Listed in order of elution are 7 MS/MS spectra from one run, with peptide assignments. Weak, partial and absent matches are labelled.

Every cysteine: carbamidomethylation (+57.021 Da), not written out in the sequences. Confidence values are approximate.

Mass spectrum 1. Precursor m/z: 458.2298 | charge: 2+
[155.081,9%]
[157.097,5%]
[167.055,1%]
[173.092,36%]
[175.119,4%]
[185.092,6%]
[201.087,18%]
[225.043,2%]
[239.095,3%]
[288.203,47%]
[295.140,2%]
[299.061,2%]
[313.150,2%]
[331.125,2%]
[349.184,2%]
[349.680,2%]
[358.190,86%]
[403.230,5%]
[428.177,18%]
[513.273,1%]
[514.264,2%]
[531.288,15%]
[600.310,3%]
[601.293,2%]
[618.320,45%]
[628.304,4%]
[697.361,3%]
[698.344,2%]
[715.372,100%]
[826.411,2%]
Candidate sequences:
* AEPSQDLR	almost certain
Chemical formula: C37H62N12O15; Taxon: Homo sapiens
Labelled peaks: int PS-CO at 157.097 | a2 at 173.092 | y1 at 175.119 | int PS at 185.092 | b2 at 201.087 | y2 at 288.203 | int PSQ-H2O at 295.140 | int PSQ at 313.150 | int SQD at 331.125 | y6-H2O 2+ at 349.184 | y6-NH3 2+ at 349.680 | y6 2+ at 358.190 | y3 at 403.230 | int PSQD at 428.177 | y4-H2O at 513.273 | y4-NH3 at 514.264 | y4 at 531.288 | y5-H2O at 600.310 | y5-NH3 at 601.293 | y5 at 618.320 | y6-H2O at 697.361 | y6-NH3 at 698.344 | y6 at 715.372 | y7-H2O at 826.411

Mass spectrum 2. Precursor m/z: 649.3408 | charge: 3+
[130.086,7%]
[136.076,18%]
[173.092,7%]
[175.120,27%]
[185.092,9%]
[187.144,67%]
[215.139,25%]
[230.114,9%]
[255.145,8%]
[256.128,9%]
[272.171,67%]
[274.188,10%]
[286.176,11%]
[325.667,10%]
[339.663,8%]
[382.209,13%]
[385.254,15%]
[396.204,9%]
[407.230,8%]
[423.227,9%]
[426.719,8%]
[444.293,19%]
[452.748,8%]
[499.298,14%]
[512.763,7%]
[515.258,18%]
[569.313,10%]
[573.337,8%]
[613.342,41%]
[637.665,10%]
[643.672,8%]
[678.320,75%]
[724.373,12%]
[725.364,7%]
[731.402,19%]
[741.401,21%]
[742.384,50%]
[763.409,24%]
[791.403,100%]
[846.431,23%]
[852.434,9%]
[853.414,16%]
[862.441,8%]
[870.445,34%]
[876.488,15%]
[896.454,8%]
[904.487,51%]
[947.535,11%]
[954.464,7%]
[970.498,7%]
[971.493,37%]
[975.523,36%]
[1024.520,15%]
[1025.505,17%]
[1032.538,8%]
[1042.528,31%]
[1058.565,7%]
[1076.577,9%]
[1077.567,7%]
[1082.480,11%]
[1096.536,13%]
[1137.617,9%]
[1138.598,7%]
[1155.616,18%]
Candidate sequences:
* TREQYILATQQ[+0.9840]NNLPR	highly likely
Chemical formula: C83H136N26O28; Taxon: Homo sapiens
Labelled peaks: imm(Y) at 136.076 | int AT at 173.092 | y1 at 175.120 | int TQ at 230.114 | y2-NH3 at 255.145 | y2 at 272.171 | int LAT at 286.176 | b5 2+ at 339.663 | y3 at 385.254 | b6 2+ at 396.204 | b7 2+ at 452.748 | y4 at 499.298 | y9-H2O 2+ at 512.763 | b4 at 515.258 | y5 at 613.342 | prec-NH3 3+ at 643.672 | b5 at 678.320 | y6-NH3 at 725.364 | y6 at 742.384 | a6 at 763.409 | b6 at 791.403 | y7-NH3 at 853.414 | y7 at 870.445 | a7 at 876.488 | b7 at 904.487 | a8 at 947.535 | y8-NH3 at 954.464 | y8 at 971.493 | b8 at 975.523 | y9-H2O at 1024.520 | y9-NH3 at 1025.505 | y9 at 1042.528 | b9-H2O at 1058.565 | b9 at 1076.577 | y10-NH3 at 1138.598 | y10 at 1155.616

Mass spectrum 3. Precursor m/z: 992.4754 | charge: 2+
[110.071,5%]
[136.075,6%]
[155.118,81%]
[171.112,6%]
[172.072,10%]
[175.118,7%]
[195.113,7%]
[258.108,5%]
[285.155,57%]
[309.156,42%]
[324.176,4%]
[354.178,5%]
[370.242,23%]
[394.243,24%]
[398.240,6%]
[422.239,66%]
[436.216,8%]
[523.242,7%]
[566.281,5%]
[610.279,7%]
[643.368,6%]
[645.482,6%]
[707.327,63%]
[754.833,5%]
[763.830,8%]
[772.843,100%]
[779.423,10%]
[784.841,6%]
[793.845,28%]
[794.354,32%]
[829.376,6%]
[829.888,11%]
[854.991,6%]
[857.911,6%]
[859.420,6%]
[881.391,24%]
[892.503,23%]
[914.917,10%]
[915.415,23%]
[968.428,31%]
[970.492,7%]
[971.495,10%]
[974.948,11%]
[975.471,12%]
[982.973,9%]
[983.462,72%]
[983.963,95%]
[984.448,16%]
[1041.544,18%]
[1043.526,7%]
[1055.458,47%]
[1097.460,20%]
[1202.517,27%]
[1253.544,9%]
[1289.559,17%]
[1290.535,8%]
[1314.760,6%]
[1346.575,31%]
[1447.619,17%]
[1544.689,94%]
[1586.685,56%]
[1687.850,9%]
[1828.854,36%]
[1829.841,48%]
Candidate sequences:
* [+42.0106]-LGNLPTGSFSSSSPSSSSSR	highly likely
Chemical formula: C81H130N24O34; Taxon: Homo sapiens
Labelled peaks: int GN at 172.072 | y1 at 175.118 | b2-H2O at 195.113 | int GNL at 285.155 | b3-H2O at 309.156 | b4-H2O at 422.239 | y4 at 436.216 | y5 at 523.242 | y6 at 610.279 | y7 at 707.327 | y16-H2O 2+ at 763.830 | y16 2+ at 772.843 | y8 at 794.354 | y17 2+ at 829.376 | y9 at 881.391 | y19 2+ at 914.917 | y10 at 968.428 | prec-H2O 2+ at 983.462 | prec-NH3 2+ at 983.963 | y11 at 1055.458 | y12 at 1202.517 | y13 at 1289.559 | y14 at 1346.575 | y15 at 1447.619 | y16 at 1544.689 | y19 at 1828.854 | y19 isotope at 1829.841

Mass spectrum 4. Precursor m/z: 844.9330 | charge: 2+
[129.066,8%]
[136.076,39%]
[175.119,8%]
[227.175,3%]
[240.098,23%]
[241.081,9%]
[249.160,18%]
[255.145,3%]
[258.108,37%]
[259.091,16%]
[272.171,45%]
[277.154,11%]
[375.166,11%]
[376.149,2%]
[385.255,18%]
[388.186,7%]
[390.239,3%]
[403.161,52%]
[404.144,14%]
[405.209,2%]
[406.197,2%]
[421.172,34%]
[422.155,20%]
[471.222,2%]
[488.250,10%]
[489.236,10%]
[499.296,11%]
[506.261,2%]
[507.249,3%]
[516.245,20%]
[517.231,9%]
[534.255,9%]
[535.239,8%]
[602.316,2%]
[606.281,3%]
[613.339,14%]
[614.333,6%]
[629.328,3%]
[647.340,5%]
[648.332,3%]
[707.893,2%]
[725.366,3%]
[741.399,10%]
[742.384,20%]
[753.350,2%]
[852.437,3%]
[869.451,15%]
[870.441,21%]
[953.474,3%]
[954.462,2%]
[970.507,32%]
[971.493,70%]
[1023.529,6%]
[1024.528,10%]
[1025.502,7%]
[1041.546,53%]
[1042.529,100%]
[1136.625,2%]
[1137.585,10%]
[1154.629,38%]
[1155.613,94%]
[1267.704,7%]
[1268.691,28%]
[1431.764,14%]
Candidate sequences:
* EQYILATQQ[+0.9840]NNLPR	about even
* EQYILATQQN[+0.9840]NLPR	less likely
* EQYILATQ[+0.9840]QNNLPR	less likely
The site of the modification is ambiguous.
Taxon: Homo sapiens
Labelled peaks (best match): imm(Y) at 136.076 | y1 at 175.119 | int IL at 227.175 | b2-H2O at 240.098 | b2-NH3 at 241.081 | int YI-CO at 249.160 | y2-NH3 at 255.145 | b2 at 258.108 | y2 at 272.171 | int YI at 277.154 | y3 at 385.255 | int YIL at 390.239 | b3-H2O at 403.161 | b3-NH3 at 404.144 | b3 at 421.172 | int Q[+0.9840]NNL at 471.222 | y4 at 499.296 | a4 at 506.261 | b4-H2O at 516.245 | b4-NH3 at 517.231 | b4 at 534.255 | y5 at 613.339 | b5-H2O at 629.328 | b5 at 647.340 | y6 at 742.384 | y7 at 870.441 | y8-H2O at 953.474 | y8-NH3 at 954.462 | y8 at 971.493 | y9-NH3 at 1025.502 | y9 at 1042.529 | y10 at 1155.613 | y11 at 1268.691 | y12 at 1431.764

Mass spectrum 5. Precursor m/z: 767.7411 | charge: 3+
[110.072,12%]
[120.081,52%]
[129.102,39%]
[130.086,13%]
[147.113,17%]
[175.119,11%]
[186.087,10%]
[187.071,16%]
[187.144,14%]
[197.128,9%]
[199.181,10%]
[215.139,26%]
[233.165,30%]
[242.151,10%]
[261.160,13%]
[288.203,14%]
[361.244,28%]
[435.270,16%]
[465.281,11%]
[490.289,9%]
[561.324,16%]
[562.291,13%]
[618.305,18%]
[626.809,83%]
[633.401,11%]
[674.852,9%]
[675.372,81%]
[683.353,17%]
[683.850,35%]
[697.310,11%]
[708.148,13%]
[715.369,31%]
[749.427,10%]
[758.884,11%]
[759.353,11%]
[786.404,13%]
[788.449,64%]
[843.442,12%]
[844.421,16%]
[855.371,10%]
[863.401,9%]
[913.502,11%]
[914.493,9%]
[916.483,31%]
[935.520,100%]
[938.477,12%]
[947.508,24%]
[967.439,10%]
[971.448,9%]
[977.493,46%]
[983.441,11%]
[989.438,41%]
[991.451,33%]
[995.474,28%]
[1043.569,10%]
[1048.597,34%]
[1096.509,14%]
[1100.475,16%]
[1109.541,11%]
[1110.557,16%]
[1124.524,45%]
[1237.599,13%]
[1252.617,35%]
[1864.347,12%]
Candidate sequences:
* KELHLQSTEGEIFLNAETIK with an M+1 precursor	highly likely
Chemical formula: C102H166N26O34; Taxon: Homo sapiens
Labelled peaks: imm(H) at 110.072 | imm(F) at 120.081 | y1-H2O at 129.102 | y1-NH3 at 130.086 | y1 at 147.113 | int NA at 186.087 | int EG at 187.071 | int TI-CO at 187.144 | int TI-H2O at 197.128 | int TI at 215.139 | int IF-CO at 233.165 | int LQ at 242.151 | int IF at 261.160 | y3 at 361.244 | y4 at 490.289 | y5 at 561.324 | b10 2+ at 562.291 | b11-NH3 2+ at 618.305 | b11 2+ at 626.809 | y6 at 675.372 | b12 2+ at 683.353 | b12 2+ isotope at 683.850 | b6 at 749.427 | y7 at 788.449 | y8 at 935.520 | y9 at 1048.597 | b11 at 1252.617

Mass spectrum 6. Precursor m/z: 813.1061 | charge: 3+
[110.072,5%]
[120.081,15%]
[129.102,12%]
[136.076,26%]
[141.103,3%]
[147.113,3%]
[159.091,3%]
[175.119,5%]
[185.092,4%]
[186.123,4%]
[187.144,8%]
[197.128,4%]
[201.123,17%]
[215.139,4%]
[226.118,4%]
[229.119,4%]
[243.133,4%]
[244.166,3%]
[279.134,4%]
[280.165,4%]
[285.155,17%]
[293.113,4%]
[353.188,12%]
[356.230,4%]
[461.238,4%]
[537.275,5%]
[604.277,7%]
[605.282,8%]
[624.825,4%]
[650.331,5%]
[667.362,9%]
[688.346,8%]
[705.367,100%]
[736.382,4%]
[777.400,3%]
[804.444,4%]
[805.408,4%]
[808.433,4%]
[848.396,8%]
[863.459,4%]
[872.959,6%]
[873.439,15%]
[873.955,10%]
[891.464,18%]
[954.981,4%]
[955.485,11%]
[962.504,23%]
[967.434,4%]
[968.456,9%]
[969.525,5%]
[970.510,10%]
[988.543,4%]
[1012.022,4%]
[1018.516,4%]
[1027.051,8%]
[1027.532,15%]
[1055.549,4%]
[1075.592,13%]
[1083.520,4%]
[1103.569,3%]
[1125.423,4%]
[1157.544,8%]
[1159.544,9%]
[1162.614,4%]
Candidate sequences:
* LGNVNTLGLDHNLLASVPAGAFSR with an M+1 precursor	more likely than not
* LGNVNTLGLDHN[+0.9840]LLASVPAGAFSR	less likely
Either deamidation, or the instrument picked a heavier isotope.
Taxon: Homo sapiens
Labelled peaks (best match): imm(H) at 110.072 | imm(F) at 120.081 | y1 at 175.119 | int TL-CO at 187.144 | int VP at 197.128 | int LD-CO at 201.123 | int TL at 215.139 | int PAG at 226.118 | int LD at 229.119 | b3 at 285.155 | y7 2+ at 353.188 | y5 at 537.275 | b12 2+ at 624.825 | y7-NH3 at 688.346 | y7 at 705.367 | y8 at 804.444 | b16-NH3 2+ at 808.433 | y9 at 891.464 | y10 at 962.504 | b20-NH3 2+ at 970.510 | y20-NH3 2+ at 1018.516 | y20 2+ at 1027.051 | y11 at 1075.592

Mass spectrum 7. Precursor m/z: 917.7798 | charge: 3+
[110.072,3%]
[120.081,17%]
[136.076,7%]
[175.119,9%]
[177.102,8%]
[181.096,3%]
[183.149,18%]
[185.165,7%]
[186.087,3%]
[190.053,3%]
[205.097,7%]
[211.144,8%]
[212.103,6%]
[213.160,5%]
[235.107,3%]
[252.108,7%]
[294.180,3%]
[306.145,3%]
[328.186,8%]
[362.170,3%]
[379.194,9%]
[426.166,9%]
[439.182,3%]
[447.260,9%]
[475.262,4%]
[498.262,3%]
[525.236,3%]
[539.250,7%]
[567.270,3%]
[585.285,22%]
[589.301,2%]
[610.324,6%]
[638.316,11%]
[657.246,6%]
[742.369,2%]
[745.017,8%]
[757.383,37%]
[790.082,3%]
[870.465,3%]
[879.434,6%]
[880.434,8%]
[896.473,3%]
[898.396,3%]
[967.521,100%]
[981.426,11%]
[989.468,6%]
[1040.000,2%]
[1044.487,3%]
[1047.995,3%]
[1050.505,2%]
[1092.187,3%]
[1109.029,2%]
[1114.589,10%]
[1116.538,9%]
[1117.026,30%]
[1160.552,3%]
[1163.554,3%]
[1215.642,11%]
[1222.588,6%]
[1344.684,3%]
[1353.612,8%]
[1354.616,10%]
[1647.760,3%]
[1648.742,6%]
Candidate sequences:
* IVDFYPEDNNSLQ[+0.9840]TFPIPAAEVDR	about even
* IVDFYPEDNNSLQTFPIPAAEVDR with an M+1 precursor	about even
* IVDFYPEDNN[+0.9840]SLQTFPIPAAEVDR	less likely
* IVDFYPEDN[+0.9840]NSLQTFPIPAAEVDR	less likely
Taxon: Homo sapiens
Labelled peaks (best match): imm(F) at 120.081 | imm(Y) at 136.076 | y1 at 175.119 | int PI-CO at 183.149 | a2 at 185.165 | int PI at 211.144 | b2 at 213.160 | b3 at 328.186 | int VDF at 362.170 | y7 2+ at 379.194 | int DFY at 426.166 | a4 at 447.260 | b4 at 475.262 | int VDFY at 525.236 | y5 at 589.301 | a5 at 610.324 | b5 at 638.316 | int PEDNNS at 657.246 | y7 at 757.383 | y8 at 870.465 | y9 at 967.521 | y10 at 1114.589 | y11 at 1215.642 | y12 at 1344.684

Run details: Origin (species): Homo sapiens. Peptides were produced with trypsin as the protease. Fragmentation: HCD.